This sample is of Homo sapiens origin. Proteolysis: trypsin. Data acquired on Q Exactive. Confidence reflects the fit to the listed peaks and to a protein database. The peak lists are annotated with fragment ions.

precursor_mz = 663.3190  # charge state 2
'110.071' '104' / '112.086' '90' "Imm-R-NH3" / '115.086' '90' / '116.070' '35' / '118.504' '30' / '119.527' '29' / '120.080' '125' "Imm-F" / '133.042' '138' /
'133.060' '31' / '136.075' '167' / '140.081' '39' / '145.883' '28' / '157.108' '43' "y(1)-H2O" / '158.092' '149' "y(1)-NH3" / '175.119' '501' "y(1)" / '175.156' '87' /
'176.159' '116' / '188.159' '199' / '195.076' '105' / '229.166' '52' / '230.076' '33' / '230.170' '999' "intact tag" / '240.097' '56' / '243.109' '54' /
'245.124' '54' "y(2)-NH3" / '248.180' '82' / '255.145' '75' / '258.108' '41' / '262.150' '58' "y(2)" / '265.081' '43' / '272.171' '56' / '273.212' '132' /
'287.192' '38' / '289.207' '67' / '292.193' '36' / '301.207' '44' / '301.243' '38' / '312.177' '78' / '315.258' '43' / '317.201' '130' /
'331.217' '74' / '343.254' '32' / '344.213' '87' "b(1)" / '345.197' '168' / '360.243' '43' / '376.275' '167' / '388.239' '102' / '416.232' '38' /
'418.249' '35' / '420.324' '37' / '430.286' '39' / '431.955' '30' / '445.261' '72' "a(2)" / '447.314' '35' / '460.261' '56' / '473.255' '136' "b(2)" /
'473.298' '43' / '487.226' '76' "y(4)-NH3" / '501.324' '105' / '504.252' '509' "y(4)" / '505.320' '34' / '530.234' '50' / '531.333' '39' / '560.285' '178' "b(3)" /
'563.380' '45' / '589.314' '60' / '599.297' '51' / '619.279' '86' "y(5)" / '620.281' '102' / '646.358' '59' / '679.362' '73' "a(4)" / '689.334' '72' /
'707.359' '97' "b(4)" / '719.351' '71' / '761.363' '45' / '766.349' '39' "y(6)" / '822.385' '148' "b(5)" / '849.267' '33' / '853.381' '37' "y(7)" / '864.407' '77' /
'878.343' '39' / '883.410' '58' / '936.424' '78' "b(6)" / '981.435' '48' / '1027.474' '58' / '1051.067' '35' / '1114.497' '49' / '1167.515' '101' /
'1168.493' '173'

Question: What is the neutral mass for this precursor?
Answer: Subtract 1.00728 from the m/z and multiply the result by 2: 1324.623 Da.

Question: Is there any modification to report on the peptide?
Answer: Reportable modification: yes; a TMT 6/10/11-plex tag on the N-terminus and deamidation on N5.

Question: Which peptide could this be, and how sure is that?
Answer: (tmt)-NESFN(deam)NQSR
ID confidence: 99%

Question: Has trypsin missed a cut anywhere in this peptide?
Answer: No missed sites.

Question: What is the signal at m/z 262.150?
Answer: The ion y(2) accounts for m/z 262.150: the last 2 residues (SR), charge 1+.

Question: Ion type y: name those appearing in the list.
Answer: y1, y2, y4, y5, y6 and y7.